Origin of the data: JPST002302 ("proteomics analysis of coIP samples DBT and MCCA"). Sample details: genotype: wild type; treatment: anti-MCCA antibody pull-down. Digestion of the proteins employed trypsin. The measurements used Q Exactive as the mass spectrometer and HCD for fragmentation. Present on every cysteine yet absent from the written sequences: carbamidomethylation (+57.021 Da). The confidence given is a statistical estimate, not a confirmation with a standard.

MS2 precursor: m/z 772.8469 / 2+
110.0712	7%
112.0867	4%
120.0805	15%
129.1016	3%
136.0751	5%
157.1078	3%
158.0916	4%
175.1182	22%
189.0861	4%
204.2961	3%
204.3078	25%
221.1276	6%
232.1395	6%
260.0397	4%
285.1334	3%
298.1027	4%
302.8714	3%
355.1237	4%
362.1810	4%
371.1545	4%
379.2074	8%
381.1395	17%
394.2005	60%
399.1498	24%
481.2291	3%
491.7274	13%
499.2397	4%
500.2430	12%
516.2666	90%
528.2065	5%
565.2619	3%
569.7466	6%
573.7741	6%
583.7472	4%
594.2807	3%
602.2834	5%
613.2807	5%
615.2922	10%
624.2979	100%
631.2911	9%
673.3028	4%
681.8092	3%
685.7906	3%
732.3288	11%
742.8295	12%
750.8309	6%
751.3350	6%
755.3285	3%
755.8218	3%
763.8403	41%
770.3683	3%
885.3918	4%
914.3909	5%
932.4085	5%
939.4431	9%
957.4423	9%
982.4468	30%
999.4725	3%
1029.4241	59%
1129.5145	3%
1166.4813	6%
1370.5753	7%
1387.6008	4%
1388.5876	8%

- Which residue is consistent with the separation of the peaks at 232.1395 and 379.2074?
  The gap amounts to 147.0679; the matching residue is phenylalanine (F) at residue mass 147.0684.

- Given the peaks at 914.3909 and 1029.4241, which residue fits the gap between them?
  The separation is 115.0332, consistent with aspartate (D) at residue mass 115.0269.

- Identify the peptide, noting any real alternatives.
  [-17.0265]-QADTFPDRDHFGR, secure

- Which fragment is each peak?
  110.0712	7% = immonium H
112.0867	4% = immonium R-NH3
120.0805	15% = immonium F
129.1016	3% = unknown
136.0751	5% = unknown
157.1078	3% = y_1-H2O+
158.0916	4% = y_1-NH3+
175.1182	22% = y_1+
189.0861	4% = unknown
204.2961	3% = unknown
204.3078	25% = unknown
221.1276	6% = unknown
232.1395	6% = y_2+
260.0397	4% = unknown
285.1334	3% = internal HF
298.1027	4% = b_3+
302.8714	3% = unknown
355.1237	4% = unknown
362.1810	4% = y_3-NH3+
371.1545	4% = a_4+
379.2074	8% = y_3+
381.1395	17% = b_4-H2O+
394.2005	60% = y_6++
399.1498	24% = b_4+
481.2291	3% = unknown
491.7274	13% = y_8-NH3++
499.2397	4% = y_4-NH3+
500.2430	12% = y_8++
516.2666	90% = y_4+
528.2065	5% = b_5-H2O+
565.2619	3% = y_9-NH3++
569.7466	6% = unknown
573.7741	6% = y_9++
583.7472	4% = b_10++
594.2807	3% = unknown
602.2834	5% = unknown
613.2807	5% = y_5-H2O+
615.2922	10% = y_10-H2O++
624.2979	100% = y_10++
631.2911	9% = y_5+
673.3028	4% = y_11-NH3++
681.8092	3% = y_11++
685.7906	3% = b_12++
732.3288	11% = unknown
742.8295	12% = unknown
750.8309	6% = unknown
751.3350	6% = unknown
755.3285	3% = unknown
755.8218	3% = unknown
763.8403	41% = precursor-H2O++
770.3683	3% = y_6-NH3+
885.3918	4% = y_7-NH3+
914.3909	5% = b_8+
932.4085	5% = unknown
939.4431	9% = unknown
957.4423	9% = unknown
982.4468	30% = y_8-NH3+
999.4725	3% = y_8+
1029.4241	59% = b_9+
1129.5145	3% = y_9-NH3+
1166.4813	6% = b_10+
1370.5753	7% = b_12+
1387.6008	4% = unknown
1388.5876	8% = unknown